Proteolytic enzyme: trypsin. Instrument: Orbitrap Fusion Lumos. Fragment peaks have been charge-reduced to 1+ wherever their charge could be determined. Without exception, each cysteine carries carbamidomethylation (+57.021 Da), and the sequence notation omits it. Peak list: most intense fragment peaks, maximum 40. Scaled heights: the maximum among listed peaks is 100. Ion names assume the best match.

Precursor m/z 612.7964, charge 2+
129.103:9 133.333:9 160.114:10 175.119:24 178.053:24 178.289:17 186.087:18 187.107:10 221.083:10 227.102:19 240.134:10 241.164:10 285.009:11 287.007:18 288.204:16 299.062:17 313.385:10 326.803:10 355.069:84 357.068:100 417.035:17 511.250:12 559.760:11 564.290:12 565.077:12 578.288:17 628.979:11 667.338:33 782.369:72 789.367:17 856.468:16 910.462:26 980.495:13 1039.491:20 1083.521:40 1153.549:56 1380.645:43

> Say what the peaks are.
y1 +R 175.119, y2 +L 288.204, y5 +SYE 667.338, y6 +D 782.369, y7 +K 910.462, y8 +E 1039.491, y9 +N 1153.549, b2 +AN 186.087, y8-H2O++ 511.250

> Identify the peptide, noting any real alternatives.
ANEKDSYELR 99%